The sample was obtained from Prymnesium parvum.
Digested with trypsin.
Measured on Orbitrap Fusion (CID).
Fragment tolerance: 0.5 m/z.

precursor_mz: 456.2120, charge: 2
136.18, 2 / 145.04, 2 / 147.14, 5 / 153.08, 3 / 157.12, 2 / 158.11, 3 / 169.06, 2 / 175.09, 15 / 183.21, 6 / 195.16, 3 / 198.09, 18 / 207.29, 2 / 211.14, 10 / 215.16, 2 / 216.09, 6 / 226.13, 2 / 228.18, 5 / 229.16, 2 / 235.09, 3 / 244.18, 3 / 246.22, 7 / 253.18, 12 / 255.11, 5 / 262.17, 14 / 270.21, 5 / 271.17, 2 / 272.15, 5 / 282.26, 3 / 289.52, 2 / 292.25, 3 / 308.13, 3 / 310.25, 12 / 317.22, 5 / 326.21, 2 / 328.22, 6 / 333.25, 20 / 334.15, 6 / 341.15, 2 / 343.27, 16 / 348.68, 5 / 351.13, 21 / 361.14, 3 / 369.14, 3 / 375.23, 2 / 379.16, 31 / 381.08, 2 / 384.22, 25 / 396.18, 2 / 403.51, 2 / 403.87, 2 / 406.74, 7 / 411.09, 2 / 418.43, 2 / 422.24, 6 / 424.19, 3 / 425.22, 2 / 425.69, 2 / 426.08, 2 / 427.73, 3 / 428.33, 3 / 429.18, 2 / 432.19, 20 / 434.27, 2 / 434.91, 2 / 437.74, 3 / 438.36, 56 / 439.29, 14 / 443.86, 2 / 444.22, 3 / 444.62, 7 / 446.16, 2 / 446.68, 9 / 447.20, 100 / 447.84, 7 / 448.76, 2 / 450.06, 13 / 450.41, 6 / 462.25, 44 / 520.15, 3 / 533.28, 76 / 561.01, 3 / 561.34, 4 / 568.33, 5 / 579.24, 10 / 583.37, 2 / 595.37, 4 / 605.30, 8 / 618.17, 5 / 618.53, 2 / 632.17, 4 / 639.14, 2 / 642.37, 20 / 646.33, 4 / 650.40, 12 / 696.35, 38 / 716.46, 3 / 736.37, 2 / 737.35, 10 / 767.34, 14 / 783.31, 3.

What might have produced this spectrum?
GSAYAEASR, 99%

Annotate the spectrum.
175.09: y1 +R
262.17: y2 +S
333.25: y3 +A
462.25: y4 +E
533.28: y5 +A
696.35: y6 +Y
767.34: y7 +A
384.22: y7++
145.04: b2 +GS
216.09: b3 +A
379.16: b4 +Y
579.24: b6 +AE
650.40: b7 +A
737.35: b8 +S
157.12: y1-H2O
158.11: y1-NH3
244.18: y2-H2O
444.22: y4-H2O
198.09: b3-H2O
361.14: b4-H2O
432.19: b5-H2O
561.34: b6-H2O
351.13: a4
447.20: parent-H2O++